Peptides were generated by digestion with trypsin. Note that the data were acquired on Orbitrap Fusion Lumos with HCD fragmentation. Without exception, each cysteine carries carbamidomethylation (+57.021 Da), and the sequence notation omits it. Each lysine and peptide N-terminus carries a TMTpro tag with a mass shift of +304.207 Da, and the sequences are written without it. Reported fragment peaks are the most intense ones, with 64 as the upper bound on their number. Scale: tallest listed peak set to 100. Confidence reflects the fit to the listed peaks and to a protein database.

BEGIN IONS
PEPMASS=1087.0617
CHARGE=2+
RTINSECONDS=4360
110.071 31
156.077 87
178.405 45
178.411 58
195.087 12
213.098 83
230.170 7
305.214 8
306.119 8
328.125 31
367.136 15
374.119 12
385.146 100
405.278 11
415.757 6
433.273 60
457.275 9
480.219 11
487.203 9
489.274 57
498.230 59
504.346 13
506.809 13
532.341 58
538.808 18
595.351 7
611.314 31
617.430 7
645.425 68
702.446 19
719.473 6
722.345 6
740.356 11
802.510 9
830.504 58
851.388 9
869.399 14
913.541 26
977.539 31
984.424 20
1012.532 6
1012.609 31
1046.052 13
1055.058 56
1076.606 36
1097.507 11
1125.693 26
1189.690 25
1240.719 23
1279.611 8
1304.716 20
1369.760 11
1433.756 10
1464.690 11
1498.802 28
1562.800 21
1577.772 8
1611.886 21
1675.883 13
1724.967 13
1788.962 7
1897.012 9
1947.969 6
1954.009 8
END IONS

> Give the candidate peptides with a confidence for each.
QVLGQM[Oxidation]VIDEELLGDGH
Estimated probability: 99%

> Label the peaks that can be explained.
y1 at 156.077 | y2 at 213.098 | y3 at 328.125 | y4 at 385.146 | y5 at 498.230 | y6 at 611.314 | y7 at 740.356 | y8 at 869.399 | y9 at 984.424 | y10 at 1097.507 | b1 at 433.273 | b2 at 532.341 | b3 at 645.425 | b4 at 702.446 | b5 at 830.504 | b6 at 977.539 | b7 at 1076.606 | b8 at 1189.690 | b9 at 1304.716 | b10 at 1433.756 | b11 at 1562.800 | b12 at 1675.883 | b13 at 1788.962 | y2-H2O at 195.087 | y4-H2O at 367.136 | y5-H2O at 480.219 | y7-H2O at 722.345 | y8-H2O at 851.388 | y12-CH4SO at 1279.611 | y14-CH4SO at 1464.690 | y15-CH4SO at 1577.772 | b6-CH4SO at 913.541 | b7-CH4SO at 1012.609 | b8-CH4SO at 1125.693 | b9-CH4SO at 1240.719 | b10-CH4SO at 1369.760 | b11-CH4SO at 1498.802 | b12-CH4SO at 1611.886 | b13-CH4SO at 1724.967 | b15-CH4SO at 1897.012 | a1 at 405.278 | a2 at 504.346 | a3 at 617.430 | a5 at 802.510 | p-CH4SO++ at 1055.058 | DEE internal at 374.119 | IDEE internal at 487.203 | imm. H at 110.071 | cleaved tag at 305.214

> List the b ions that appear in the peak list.
b1, b2, b3, b4, b5, b6, b7, b8, b9, b10, b11, b12 and b13.

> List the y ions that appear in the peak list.
y1, y2, y3, y4, y5, y6, y7, y8, y9 and y10.

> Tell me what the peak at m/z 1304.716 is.
m/z 1304.716 represents b9, namely the first 9 residues (QVLGQMVID), charge 1+.